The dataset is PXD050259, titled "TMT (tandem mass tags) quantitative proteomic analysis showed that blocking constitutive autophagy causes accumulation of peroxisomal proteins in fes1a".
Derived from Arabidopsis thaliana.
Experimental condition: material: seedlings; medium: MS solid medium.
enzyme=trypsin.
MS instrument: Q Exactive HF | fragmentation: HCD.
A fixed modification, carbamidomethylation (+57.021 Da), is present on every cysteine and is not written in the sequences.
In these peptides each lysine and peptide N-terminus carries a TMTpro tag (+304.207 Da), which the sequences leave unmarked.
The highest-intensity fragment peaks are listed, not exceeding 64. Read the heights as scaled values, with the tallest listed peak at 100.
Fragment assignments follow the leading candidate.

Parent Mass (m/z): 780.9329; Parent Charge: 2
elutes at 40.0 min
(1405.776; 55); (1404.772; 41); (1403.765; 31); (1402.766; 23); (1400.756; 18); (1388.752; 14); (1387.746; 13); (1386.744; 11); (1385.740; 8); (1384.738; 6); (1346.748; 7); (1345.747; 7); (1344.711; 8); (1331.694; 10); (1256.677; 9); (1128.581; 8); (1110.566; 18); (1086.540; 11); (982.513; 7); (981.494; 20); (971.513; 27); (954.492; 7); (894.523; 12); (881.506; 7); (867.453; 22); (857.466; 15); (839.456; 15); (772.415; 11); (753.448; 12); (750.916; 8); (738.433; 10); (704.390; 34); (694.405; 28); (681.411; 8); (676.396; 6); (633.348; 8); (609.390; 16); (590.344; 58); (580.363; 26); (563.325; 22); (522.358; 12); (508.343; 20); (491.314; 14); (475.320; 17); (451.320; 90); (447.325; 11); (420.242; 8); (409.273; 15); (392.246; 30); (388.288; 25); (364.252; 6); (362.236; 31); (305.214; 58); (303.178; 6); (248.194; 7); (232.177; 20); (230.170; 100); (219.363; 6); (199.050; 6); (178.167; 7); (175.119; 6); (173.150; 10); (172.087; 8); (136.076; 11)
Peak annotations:
- Y immonium, 136.076
- whole tag, 305.214
- b1, 362.236
- a2, 447.325
- y1, 451.320
- b2, 475.320
- y2, 580.363
- b3, 590.344
- y3-18, 676.396
- y3, 694.405
- b4, 704.390
- parent-17(2+), 772.415
- y4-18, 839.456
- y4, 857.466
- b5, 867.453
- y5-17, 954.492
- y5, 971.513
- b6, 981.494
- y6, 1086.540
Likeliest peptide: GLDNYNEK
ID confidence: very high
PTMs: only the fixed ones
Monoisotopic mass: 1559.8441 Da
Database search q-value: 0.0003
Organism: Arabidopsis thaliana
Measured neutral mass: 1559.851 Da